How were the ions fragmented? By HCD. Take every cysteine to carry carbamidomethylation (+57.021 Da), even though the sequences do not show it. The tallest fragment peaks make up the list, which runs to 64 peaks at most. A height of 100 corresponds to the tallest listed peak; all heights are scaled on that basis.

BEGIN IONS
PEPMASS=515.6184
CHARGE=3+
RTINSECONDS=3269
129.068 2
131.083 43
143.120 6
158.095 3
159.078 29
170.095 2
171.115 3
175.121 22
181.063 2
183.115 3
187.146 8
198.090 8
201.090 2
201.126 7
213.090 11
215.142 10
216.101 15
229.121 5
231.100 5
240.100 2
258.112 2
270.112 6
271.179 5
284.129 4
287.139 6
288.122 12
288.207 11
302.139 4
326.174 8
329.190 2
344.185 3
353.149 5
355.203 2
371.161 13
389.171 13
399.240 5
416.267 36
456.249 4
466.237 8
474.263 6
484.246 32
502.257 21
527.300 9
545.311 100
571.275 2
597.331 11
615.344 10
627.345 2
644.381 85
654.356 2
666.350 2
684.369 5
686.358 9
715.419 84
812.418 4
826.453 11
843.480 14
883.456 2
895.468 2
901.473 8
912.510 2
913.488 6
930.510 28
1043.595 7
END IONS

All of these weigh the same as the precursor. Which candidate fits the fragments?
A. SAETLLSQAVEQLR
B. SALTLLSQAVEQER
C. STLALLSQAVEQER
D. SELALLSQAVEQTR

Which one? A, SAETLLSQAVEQLR.

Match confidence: very strong, 99%
Labelled peaks: y1 = 175.121 | y2 = 288.207 | y3 = 416.267 | y4 = 545.311 | y5 = 644.381 | y6 = 715.419 | y7 = 843.480 | y8 = 930.510 | y9 = 1043.595 | b2 = 159.078 | b3 = 288.122 | b4 = 389.171 | b5 = 502.257 | b6 = 615.344 | b9 = 901.473 | y1-NH3 = 158.095 | y2-NH3 = 271.179 | y3-NH3 = 399.240 | y4-H2O = 527.300 | y7-NH3 = 826.453 | y8-H2O = 912.510 | y8-NH3 = 913.488 | b3-H2O = 270.112 | b4-H2O = 371.161 | b5-H2O = 484.246 | b6-H2O = 597.331 | b7-H2O = 684.369 | b8-H2O = 812.418 | b9-H2O = 883.456 | a2 = 131.083 | a5 = 474.263 | internal AV-CO = 143.120 | internal AV = 171.115 | internal LS-H2O = 183.115 | internal TL-CO = 187.146 | internal SQ-H2O = 198.090 | internal AE = 201.090 | internal LS = 201.126 | internal ET-H2O = 213.090 | internal TL = 215.142 | internal SQ = 216.101 | internal VE = 229.121 | internal ET = 231.100 | internal EQ-H2O = 240.100 | internal EQ = 258.112 | internal AET-H2O = 284.129 | internal SQA = 287.139 | internal AET = 302.139 | internal ETL-H2O = 326.174 | internal ETL = 344.185